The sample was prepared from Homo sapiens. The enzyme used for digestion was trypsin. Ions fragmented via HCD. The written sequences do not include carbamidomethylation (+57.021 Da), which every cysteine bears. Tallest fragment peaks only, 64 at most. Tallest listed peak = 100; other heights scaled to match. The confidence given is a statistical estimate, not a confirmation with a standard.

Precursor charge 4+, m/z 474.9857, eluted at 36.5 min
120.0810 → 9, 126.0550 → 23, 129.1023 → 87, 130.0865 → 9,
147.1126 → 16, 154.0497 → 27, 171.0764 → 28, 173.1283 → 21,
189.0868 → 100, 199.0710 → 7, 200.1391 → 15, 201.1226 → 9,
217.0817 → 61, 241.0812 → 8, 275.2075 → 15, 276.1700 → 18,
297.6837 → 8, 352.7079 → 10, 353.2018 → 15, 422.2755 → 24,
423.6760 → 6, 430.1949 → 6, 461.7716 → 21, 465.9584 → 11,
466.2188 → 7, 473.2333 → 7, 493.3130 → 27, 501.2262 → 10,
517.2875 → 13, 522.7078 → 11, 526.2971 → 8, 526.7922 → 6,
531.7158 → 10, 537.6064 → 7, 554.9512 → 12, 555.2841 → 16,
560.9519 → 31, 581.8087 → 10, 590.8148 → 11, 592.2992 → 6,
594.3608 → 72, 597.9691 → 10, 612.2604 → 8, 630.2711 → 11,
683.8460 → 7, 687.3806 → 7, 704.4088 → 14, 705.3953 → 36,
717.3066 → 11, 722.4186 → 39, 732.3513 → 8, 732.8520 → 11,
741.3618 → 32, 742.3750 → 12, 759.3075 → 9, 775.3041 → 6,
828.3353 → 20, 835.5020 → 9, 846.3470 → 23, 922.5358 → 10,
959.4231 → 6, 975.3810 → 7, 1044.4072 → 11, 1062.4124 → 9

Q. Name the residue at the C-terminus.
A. Lysine, symbol K.

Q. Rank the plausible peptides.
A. SEAKDGEEESLQTAFKK
Confidence: very strong, 99%

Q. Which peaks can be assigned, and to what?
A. y1 at 147.1126 | y2 at 275.2075 | y3 at 422.2755 | y4 at 493.3130 | y5 at 594.3608 | y5++ at 297.6837 | y6 at 722.4186 | y7 at 835.5020 | y8 at 922.5358 | y8++ at 461.7716 | y9++ at 526.2971 | y10++ at 590.8148 | y12++ at 683.8460 | y13++ at 741.3618 | y15+++ at 560.9519 | b2 at 217.0817 | b7 at 717.3066 | b8 at 846.3470 | b8++ at 423.6760 | b9 at 975.3810 | b10 at 1062.4124 | b10++ at 531.7158 | y1-H2O at 129.1023 | y1-NH3 at 130.0865 | y6-H2O at 704.4088 | y6-NH3 at 705.3953 | y6-H2O++ at 352.7079 | y6-NH3++ at 353.2018 | y9-H2O++ at 517.2875 | y10-H2O++ at 581.8087 | y13-H2O++ at 732.3513 | y13-NH3++ at 732.8520 | b2-H2O at 199.0710 | b8-H2O at 828.3353 | b10-H2O at 1044.4072 | b10-H2O++ at 522.7078 | a2 at 189.0868 | SL-CO internal at 173.1283 | AK internal at 200.1391 | SL internal at 201.1226 | FK internal at 276.1700 | KDGE internal at 430.1949 | F immonium at 120.0810

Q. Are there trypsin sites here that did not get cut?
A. 2 skipped, after K4 and K16.

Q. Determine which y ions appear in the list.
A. y1, y2, y3, y4, y5, y6, y7, y8, y9, y10, y12, y13 and y15.

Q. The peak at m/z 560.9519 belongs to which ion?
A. That's y15+++ at m/z 560.9519, in other words the last 15 residues (AKDGEEESLQTAFKK), charge 3+.

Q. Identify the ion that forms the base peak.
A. m/z 189.0868 corresponds to a2, i.e. the first 2 residues (SE), charge 1+, minus CO.